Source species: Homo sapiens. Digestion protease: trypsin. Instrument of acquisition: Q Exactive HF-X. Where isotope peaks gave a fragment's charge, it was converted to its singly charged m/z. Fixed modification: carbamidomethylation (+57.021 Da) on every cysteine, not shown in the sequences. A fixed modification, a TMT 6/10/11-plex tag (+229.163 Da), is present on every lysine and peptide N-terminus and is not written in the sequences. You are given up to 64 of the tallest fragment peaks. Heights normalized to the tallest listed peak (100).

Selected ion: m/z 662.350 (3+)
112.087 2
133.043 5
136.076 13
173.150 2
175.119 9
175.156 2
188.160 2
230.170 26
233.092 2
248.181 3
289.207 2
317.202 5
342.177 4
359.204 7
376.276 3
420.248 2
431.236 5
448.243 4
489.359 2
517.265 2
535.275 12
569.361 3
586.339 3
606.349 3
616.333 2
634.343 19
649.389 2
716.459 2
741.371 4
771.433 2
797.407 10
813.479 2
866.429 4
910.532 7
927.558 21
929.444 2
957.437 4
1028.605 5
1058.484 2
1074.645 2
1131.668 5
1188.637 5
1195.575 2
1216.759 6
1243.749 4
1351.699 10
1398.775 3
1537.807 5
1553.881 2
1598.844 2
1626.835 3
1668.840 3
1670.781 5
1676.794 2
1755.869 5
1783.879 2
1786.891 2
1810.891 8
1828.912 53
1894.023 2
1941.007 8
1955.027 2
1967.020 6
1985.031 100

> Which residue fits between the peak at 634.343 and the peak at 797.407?
The gap equals 163.064 and corresponds to tyrosine (Y), which has a residue mass of 163.063.

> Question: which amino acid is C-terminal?
The residue is arginine (R).

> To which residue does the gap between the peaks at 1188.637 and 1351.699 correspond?
The gap comes to 163.062. The residue that fits is tyrosine (Y), residue mass 163.063.

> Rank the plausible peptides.
SMSVYCTPNKPSR
ID confidence: 99%

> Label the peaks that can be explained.
imm. R-NH3 at 112.087 | imm. C(cam) at 133.043 | imm. Y at 136.076 | y(1)+ at 175.119 | whole tag at 230.170 | a(1)+ at 289.207 | b(1)+ at 317.202 | y(3)-NH3+ at 342.177 | y(3)+ at 359.204 | a(2)+ at 420.248 | b(2)+ at 448.243 | b(3)-H2O+ at 517.265 | b(3)+ at 535.275 | internal PNK at 569.361 | a(4)+ at 606.349 | b(4)-H2O+ at 616.333 | b(4)+ at 634.343 | y(4)+ at 716.459 | b(5)+ at 797.407 | y(5)-NH3+ at 813.479 | y(6)-NH3+ at 910.532 | y(6)+ at 927.558 | a(6)+ at 929.444 | b(6)+ at 957.437 | y(7)+ at 1028.605 | b(7)+ at 1058.484 | y(8)+ at 1188.637 | y(9)+ at 1351.699 | y(11)+ at 1537.807 | a(10)+ at 1598.844 | b(10)+ at 1626.835 | y(12)+ at 1668.840 | prec+ at 1985.031

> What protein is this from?
Sarcoplasmic/endoplasmic reticulum calcium ATPase 2 (ATP2A2, P16615), residues 493 to 505.

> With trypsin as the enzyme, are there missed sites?
No site was missed.

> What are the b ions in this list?
b1, b2, b3, b4, b5, b6, b7 and b10.